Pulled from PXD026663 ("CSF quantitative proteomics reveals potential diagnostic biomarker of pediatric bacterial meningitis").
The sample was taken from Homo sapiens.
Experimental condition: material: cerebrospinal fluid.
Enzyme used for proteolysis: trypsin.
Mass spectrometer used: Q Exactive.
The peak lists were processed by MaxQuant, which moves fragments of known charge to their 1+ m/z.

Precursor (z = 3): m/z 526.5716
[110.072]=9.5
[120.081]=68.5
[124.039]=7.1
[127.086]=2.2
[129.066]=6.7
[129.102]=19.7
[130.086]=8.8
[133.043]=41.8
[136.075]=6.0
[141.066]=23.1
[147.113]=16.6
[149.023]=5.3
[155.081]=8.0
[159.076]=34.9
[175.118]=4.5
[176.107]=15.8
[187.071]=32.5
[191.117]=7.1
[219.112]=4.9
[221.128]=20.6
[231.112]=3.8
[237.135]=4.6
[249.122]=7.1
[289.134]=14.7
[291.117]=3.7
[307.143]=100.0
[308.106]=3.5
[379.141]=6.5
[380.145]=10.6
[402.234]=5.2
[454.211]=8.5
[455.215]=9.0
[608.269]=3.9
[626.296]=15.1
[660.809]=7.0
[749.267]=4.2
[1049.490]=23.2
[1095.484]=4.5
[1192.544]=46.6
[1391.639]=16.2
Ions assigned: 129.102 y1-18, 130.086 y1-17, 147.113 y1, 159.076 a2, 187.071 b2, 380.145 int. ED(na)I, 402.234 y4, 455.215 y8(2+), 660.809 y13(2+), 1095.484 y10, 1192.544 y11, 1391.639 y14
Candidates:
  GEAGAPGEEDIQGPTK, carrying a sodium ion in place of a proton (+21.982 Da) at an undetermined site, about even, 40%
  something unlisted, about even, 60%